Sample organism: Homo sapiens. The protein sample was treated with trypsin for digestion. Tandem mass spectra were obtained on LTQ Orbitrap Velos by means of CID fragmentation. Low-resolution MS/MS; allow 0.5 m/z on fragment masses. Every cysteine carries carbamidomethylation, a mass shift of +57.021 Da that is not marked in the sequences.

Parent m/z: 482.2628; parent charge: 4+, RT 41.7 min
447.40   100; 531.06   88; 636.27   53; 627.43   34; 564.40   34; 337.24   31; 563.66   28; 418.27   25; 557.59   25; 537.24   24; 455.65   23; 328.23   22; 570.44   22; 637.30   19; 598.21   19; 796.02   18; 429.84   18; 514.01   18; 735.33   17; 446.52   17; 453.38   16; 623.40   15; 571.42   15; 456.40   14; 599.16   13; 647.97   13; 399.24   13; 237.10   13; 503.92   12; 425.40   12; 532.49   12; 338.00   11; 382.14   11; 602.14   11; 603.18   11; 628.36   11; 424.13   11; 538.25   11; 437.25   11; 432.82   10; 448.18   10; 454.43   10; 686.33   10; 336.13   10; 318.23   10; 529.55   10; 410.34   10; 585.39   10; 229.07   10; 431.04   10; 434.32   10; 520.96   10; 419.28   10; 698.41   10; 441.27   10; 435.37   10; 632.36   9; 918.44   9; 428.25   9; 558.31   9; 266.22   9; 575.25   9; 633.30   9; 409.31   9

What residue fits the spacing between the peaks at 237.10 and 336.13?
The separation is 99.03, consistent with valine (V) at residue mass 99.07.

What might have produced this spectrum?
HVVPAQVHVNGDAALKDR (prob. 0.99)

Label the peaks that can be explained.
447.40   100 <?>; 531.06   88 <y15^3+ or y4>; 636.27   53 <?>; 627.43   34 <b12^2+>; 564.40   34 <y16^3+>; 337.24   31 <y6^2+>; 563.66   28 <?>; 418.27   25 <y3>; 557.59   25 <?>; 537.24   24 <?>; 455.65   23 <?>; 328.23   22 <?>; 570.44   22 <?>; 637.30   19 <?>; 598.21   19 <?>; 796.02   18 <y15^2+>; 429.84   18 <?>; 514.01   18 <?>; 735.33   17 <?>; 446.52   17 <?>; 453.38   16 <?>; 623.40   15 <?>; 571.42   15 <?>; 456.40   14 <?>; 599.16   13 <?>; 647.97   13 <y12^2+>; 399.24   13 <?>; 237.10   13 <b2>; 503.92   12 <?>; 425.40   12 <?>; 532.49   12 <?>; 338.00   11 <?>; 382.14   11 <?>; 602.14   11 <?>; 603.18   11 <?>; 628.36   11 <?>; 424.13   11 <?>; 538.25   11 <?>; 437.25   11 <?>; 432.82   10 <?>; 448.18   10 <?>; 454.43   10 <?>; 686.33   10 <?>; 336.13   10 <b3>; 318.23   10 <b3-H2O>; 529.55   10 <?>; 410.34   10 <?>; 585.39   10 <?>; 229.07   10 <?>; 431.04   10 <?>; 434.32   10 <?>; 520.96   10 <?>; 419.28   10 <y3 isotope>; 698.41   10 <b14^2+>; 441.27   10 <?>; 435.37   10 <?>; 632.36   9 <b6>; 918.44   9 <?>; 428.25   9 <?>; 558.31   9 <?>; 266.22   9 <?>; 575.25   9 <?>; 633.30   9 <?>; 409.31   9 <?>

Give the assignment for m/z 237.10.
m/z 237.10 represents b2, namely the first 2 residues (HV), charge 1+.

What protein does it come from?
Tensin-3 (TNS3, Q68CZ2), residues 456 to 473.

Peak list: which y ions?
y3, y6, y12, y15 and y16.